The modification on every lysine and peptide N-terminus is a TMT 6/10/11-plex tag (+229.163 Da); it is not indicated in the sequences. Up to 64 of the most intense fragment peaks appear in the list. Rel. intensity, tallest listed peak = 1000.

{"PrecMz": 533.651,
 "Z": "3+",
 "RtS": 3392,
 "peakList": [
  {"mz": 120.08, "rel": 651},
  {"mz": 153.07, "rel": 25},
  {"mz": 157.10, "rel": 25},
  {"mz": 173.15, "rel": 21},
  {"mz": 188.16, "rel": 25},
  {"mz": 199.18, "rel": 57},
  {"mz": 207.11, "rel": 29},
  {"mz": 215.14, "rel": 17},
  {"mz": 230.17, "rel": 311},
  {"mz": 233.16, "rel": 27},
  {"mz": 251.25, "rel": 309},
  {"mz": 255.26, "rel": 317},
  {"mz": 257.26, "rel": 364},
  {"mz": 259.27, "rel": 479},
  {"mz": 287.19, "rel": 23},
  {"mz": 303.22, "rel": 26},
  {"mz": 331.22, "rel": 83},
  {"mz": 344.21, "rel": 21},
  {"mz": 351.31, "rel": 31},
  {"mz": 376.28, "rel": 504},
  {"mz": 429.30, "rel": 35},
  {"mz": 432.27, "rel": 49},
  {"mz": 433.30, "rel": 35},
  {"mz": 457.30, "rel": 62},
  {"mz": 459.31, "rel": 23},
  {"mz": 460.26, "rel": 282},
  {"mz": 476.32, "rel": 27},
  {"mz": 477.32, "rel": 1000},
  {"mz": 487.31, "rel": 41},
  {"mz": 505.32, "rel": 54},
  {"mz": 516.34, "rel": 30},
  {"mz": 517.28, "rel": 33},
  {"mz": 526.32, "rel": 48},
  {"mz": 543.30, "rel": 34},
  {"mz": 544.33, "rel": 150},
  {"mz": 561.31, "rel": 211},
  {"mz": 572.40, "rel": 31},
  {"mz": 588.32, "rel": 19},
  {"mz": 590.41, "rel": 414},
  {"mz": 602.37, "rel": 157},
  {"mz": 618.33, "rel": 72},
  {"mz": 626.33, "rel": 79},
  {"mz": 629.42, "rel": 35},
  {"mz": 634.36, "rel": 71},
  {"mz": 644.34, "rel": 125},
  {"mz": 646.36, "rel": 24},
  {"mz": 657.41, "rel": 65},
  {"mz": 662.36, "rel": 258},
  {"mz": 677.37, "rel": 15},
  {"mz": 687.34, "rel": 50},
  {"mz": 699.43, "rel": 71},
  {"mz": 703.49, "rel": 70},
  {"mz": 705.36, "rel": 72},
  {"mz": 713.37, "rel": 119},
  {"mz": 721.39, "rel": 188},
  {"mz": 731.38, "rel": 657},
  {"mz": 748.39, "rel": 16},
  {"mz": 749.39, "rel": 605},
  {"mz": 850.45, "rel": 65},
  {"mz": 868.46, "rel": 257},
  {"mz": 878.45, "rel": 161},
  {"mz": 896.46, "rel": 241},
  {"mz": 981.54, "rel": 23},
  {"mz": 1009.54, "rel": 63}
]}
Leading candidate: TETTSFLITK
Confidence: very strong, 99%
Intensity explained: 67%; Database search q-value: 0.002; Neutral mass: 1597.931 Da
Matched peaks: y2+ (477.32), b5-H2O+ (731.38), immonium F (120.08), b5+ (749.39), y1+ (376.28), y3+ (590.41), cleaved tag (230.17), b2+ (460.26), b4+ (662.36), a6+ (868.46), b6+ (896.46), b3+ (561.31), a5+ (721.39), b6-H2O+ (878.45), b4-H2O+ (644.34), b1+ (331.22), a4+ (634.36), y4+ (703.49), b7+ (1009.54), a2+ (432.27), b3-H2O+ (543.30), y3-H2O+ (572.40), a1+ (303.22), a7+ (981.54), y2-H2O+ (459.31), y3-NH3++ (287.19), int(IT) (215.14)

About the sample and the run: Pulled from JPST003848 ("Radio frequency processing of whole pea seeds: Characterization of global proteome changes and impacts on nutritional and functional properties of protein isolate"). The origin of the sample is Lathyrus oleraceus subsp. oleraceus. The sample: material: seed protein isolate. enzyme=trypsin. Analysis was carried out on Q Exactive.